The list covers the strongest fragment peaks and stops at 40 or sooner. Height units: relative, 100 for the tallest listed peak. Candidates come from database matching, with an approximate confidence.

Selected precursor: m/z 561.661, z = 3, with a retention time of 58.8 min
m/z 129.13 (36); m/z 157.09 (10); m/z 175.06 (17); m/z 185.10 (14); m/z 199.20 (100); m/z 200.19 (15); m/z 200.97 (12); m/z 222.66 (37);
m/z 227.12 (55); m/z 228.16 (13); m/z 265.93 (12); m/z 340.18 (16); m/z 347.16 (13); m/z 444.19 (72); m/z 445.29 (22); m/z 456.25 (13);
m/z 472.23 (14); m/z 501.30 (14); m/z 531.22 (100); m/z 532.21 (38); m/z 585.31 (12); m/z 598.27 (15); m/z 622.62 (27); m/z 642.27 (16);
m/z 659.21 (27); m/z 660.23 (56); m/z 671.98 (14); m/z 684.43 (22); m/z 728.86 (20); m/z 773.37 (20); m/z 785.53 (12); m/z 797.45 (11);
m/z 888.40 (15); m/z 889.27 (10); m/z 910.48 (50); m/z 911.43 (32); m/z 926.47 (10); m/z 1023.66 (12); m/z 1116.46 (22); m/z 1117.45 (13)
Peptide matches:
- LLLVKDIDIQ[Deamidated]SPTAR - 90%
- LLIVKDIDIQ[Deamidated]SPTAR - 10%
I/L variants: identical fragment masses.
Modified residues: deamidation on Q10
Elemental formula: C75H131N19O24
Explained intensity: 78%
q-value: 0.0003
Measured neutral mass: 1681.961 Da
What each peak is, taking the likeliest candidate: y1 at 175.06 | y3 at 347.16 | y4 at 444.19 | y4++ at 222.66 | y5 at 531.22 | y6 at 660.23 | y7 at 773.37 | y8 at 888.40 | y9++ at 501.30 | y10 at 1116.46 | y11++ at 622.62 | y13++ at 728.86 | y14++ at 785.53 | b2 at 227.12 | b3 at 340.18 | b8 at 910.48 | b8++ at 456.25 | b9 at 1023.66 | y1-H2O at 157.09 | y6-H2O at 642.27 | a2 at 199.20 | y4 iso1 at 445.29 | y5 iso1 at 532.21 | y8 iso1 at 889.27 | b8 iso1 at 911.43 | y10 iso1 at 1117.45

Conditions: Protease: trypsin. Instrument and fragmentation method: Orbitrap Fusion, HCD. Fragment tolerance: 0.5 m/z.